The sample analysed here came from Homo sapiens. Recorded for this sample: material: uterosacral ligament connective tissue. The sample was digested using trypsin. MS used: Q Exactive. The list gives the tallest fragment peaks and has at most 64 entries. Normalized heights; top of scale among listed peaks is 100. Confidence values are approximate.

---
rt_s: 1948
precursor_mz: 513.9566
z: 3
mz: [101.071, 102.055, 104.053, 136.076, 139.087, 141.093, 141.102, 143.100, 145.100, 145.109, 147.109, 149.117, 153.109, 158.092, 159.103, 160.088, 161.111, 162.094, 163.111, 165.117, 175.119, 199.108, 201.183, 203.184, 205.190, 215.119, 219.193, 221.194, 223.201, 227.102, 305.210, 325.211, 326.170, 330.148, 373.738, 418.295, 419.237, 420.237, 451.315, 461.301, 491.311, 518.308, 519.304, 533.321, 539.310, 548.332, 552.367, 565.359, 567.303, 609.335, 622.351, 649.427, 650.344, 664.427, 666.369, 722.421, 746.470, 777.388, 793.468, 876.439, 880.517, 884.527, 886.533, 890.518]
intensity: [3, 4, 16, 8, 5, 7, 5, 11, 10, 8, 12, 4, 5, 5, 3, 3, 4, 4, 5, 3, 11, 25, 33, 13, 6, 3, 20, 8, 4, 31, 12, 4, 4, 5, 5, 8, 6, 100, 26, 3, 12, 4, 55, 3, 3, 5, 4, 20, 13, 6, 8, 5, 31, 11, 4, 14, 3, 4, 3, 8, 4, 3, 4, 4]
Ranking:
  [+304.2054]-DVMPEVNK[+304.2054], near certain
PTMs: an iTRAQ 8-plex tag on the N-terminus and an iTRAQ 8-plex tag on K8
Explained intensity: 55%
Cleavages seen: 7 of 7
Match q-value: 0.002
Organism: Homo sapiens
Precursor neutral mass: 1538.848 Da
Order not fixed by the main ion series: none
Peak annotations: y1 at 451.315 | y2 at 565.359 | y3 at 664.427 | y4 at 793.468 | y5 at 890.518 | b1 at 420.237 | b2 at 519.304 | b3 at 650.344 | b5 at 876.439 | y2-NH3 at 548.332 | a2 at 491.311 | a3 at 622.351 | PE-CO internal at 199.108 | PE internal at 227.102 | PEV internal at 326.170 | E immonium at 102.055 | M immonium at 104.053 | whole tag at 305.210